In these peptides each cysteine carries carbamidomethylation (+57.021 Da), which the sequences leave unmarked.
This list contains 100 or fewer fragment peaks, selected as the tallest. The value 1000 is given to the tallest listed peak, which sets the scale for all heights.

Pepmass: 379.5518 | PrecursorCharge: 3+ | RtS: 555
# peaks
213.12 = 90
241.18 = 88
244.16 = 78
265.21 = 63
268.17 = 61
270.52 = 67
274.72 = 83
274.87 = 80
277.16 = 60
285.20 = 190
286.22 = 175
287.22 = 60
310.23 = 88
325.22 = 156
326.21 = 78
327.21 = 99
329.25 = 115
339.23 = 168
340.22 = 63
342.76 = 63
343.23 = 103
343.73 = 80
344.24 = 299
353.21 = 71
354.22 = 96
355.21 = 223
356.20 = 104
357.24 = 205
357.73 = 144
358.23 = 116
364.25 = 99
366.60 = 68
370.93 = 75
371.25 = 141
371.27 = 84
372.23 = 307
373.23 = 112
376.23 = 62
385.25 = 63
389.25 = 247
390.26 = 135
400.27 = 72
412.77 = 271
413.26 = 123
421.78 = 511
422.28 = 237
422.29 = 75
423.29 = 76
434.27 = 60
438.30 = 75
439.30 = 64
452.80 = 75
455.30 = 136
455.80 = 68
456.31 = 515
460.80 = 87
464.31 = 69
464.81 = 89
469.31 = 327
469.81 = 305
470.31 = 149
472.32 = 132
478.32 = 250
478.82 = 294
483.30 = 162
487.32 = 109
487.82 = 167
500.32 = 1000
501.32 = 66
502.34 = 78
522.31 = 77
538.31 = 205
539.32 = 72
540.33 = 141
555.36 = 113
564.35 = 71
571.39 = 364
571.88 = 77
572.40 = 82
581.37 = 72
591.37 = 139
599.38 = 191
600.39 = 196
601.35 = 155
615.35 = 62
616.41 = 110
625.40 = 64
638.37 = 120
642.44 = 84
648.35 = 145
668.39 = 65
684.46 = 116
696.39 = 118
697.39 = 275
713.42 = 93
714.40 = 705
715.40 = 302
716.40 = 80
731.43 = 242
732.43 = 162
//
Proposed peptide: RQSKVDKLY - 99%
PTMs: none | Precursor error: -1.2 ppm | Matched intensity: 34% | Cleavages seen: 7 of 8 | Taxon: Homo sapiens | Precursor neutral mass: 1135.634 Da | Order taken from the database: R1-Q2
Fragment assignments: 538.31 -> y4 | 285.20 -> b2 | 372.23 -> b3 | 500.32 -> b4 | 599.38 -> b5 | 714.40 -> b6 | 357.73 -> b6^2+ | 421.78 -> b7^2+ | 478.32 -> b8^2+ | 277.16 -> y2-18 | 268.17 -> b2-17 | 354.22 -> b3-18 | 355.21 -> b3-17 | 581.37 -> b5-18 | 469.31 -> b8-18^2+ | 344.24 -> a3 | 373.23 -> b3 iso1 | 501.32 -> b4 iso1 | 539.32 -> y4 iso1 | 715.40 -> b6 iso1

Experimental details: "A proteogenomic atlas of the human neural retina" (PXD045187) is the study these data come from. Species of origin: Homo sapiens. Sample details: material: neural retina; clinical group: healthy (no visual impairment). The sample was digested using chymotrypsin. Tandem mass spectra were obtained on timsTOF Pro 2. Fragment masses are of low resolution, good to about 0.5 m/z.